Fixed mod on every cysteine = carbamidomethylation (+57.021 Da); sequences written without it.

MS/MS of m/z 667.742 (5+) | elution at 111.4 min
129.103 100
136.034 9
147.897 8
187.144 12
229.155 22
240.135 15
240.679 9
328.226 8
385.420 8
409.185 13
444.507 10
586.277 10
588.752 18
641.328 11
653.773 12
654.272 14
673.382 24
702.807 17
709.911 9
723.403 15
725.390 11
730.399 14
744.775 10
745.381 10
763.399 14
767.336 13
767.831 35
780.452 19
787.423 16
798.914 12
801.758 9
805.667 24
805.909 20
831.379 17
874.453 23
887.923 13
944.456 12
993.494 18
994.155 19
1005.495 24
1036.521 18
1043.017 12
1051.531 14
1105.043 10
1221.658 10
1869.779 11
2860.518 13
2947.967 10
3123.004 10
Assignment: DKRAGECTEEEVEKIITIMSNPRQYKIP
Assignment confidence: 90%
Modifications: only the fixed ones
Matched intensity: 26%
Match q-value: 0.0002
From protein: Small ribosomal subunit protein uS13 (LOC113493481, A0A2H4WW82)
Location: 53-80
Species: Trichoplusia ni
Order taken from the database: D1-C7, T8-E10, E11-V12, T17-I18, M19-Y25, I27-P28
Peaks accounted for: {"y2": 229.155, "int. IIT": 328.226, "b7 2+": 409.185, "b10 2+": 588.752, "int. PRQYK": 673.382, "b12 2+": 702.807, "b13 2+": 767.336, "b14 2+": 831.379, "b15 2+": 887.923, "b16 2+": 944.456, "b25 3+": 993.494, "b18-NH3 2+": 1043.017, "b18 2+": 1051.531}

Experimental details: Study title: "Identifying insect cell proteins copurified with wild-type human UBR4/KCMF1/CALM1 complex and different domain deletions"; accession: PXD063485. The sample was taken from Trichoplusia ni. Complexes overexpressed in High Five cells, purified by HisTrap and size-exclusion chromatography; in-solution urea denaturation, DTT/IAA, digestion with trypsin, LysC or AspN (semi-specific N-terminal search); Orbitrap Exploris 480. Experimental condition: strain: High Five cells; material: purified recombinant human UBR4/KCMF1/CALM1 complex with copurified insect proteins; extract: HisTrap affinity and size-exclusion purification. Protease: Asp-N. Instrument and fragmentation method: Orbitrap Exploris 480, HCD.